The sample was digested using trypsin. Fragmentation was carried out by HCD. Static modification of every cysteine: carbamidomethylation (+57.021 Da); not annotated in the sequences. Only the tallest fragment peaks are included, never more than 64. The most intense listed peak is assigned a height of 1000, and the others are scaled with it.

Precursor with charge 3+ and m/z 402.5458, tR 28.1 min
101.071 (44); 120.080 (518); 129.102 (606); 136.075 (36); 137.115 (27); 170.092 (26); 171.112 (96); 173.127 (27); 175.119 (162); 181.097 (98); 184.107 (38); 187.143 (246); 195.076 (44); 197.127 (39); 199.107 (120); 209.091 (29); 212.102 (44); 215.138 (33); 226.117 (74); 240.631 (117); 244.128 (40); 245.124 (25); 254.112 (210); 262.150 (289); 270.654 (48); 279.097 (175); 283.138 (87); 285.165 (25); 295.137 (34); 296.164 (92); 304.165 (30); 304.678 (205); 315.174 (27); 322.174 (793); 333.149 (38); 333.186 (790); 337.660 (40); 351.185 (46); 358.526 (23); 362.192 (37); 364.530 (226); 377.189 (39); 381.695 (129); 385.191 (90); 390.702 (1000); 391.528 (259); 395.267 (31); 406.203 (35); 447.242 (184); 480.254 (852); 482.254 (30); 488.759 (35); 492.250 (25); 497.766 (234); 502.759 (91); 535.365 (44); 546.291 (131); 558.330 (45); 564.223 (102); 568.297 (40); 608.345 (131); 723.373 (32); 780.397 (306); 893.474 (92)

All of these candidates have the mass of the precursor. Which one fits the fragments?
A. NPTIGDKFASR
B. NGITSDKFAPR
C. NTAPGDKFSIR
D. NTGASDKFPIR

NPTIGDKFASR (A). In terms of matched b and y ions, the counts are 16 for A, 2 for B, 2 for C and 3 for D.

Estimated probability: 0.99
Peak identities:
| m/z | ion |
|---|---|
| 120.080 | imm(F) |
| 171.112 | internal IG |
| 175.119 | y1 |
| 181.097 | internal PT-H2O |
| 184.107 | a2 |
| 187.143 | internal TI-CO |
| 195.076 | b2-NH3 |
| 197.127 | internal TI-H2O |
| 199.107 | internal PT |
| 212.102 | b2 |
| 215.138 | internal TI |
| 240.631 | y4++ |
| 244.128 | internal DK |
| 245.124 | y2-NH3 |
| 262.150 | y2 |
| 295.137 | b3-H2O |
| 296.164 | y5-NH3++ |
| 304.678 | y5++ |
| 315.174 | y3-H2O |
| 333.186 | y3 |
| 362.192 | y6++ |
| 364.530 | y10+++ |
| 381.695 | y7-H2O++ |
| 390.702 | y7++ |
| 447.242 | y8++ |
| 480.254 | y4 |
| 488.759 | y9-H2O++ |
| 497.766 | y9++ |
| 546.291 | y10++ |
| 608.345 | y5 |
| 723.373 | y6 |
| 780.397 | y7 |
| 893.474 | y8 |